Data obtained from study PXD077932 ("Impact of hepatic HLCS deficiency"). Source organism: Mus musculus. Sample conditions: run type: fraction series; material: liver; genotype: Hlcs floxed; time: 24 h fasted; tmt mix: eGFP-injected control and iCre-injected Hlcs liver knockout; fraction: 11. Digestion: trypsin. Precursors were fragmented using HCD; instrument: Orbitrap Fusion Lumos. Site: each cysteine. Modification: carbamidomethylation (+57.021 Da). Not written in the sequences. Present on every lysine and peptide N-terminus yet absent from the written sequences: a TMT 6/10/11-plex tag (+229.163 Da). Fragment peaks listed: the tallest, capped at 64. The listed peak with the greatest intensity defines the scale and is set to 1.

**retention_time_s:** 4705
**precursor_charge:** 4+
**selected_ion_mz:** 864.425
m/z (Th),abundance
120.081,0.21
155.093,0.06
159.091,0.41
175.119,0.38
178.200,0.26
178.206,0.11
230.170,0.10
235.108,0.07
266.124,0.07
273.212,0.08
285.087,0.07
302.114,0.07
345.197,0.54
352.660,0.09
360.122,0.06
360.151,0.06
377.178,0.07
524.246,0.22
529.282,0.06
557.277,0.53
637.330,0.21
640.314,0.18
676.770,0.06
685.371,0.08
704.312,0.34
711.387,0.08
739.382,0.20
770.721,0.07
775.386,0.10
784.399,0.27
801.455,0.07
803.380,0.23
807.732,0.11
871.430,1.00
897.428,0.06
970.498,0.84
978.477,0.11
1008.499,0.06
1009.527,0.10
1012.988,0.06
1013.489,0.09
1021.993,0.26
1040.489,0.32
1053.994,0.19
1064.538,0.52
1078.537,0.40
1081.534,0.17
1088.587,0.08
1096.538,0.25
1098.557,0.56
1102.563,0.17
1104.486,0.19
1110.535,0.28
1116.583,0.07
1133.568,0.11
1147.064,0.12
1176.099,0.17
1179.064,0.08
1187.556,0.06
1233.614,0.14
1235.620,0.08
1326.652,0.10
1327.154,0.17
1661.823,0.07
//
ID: DPDM[+15.9949]VWDFWSLRPESLHQVSFLFSDR [0.99]
Chemical formula: C156[13C]4H229N38[15N]O45S; Calculated monoisotopic mass: 3453.6655 Da; Intensity explained: 74%; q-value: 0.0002
Peak identities:
immonium F: 120.08
immonium W: 159.09
y1: 175.12
whole tag: 230.17
int SF: 235.11
int HQ: 266.12
int WD: 302.11
b1: 345.20
int PDM[+15.9949]: 360.12
y3-NH3: 360.15
y3: 377.18
y4: 524.25
a3: 529.28
b3: 557.28
y5: 637.33
b4-CH4SO: 640.31
b4: 704.31
b5-CH4SO: 739.38
a5: 775.39
y6: 784.40
b5: 803.38
y7: 871.43
b12^2+: 897.43
y8: 970.50
y17^2+: 1009.53
b7-CH4SO: 1040.49
b15^2+: 1053.99
y9-NH3: 1081.53
y9: 1098.56
y18^2+: 1102.56
b7: 1104.49
b16^2+: 1110.54
y19^2+: 1176.10
b17^2+: 1179.06
b8-CH4SO: 1187.56
y20^2+: 1233.61
y10: 1235.62
y21^2+: 1326.65
y21^2+ 13C: 1327.15
y14: 1661.82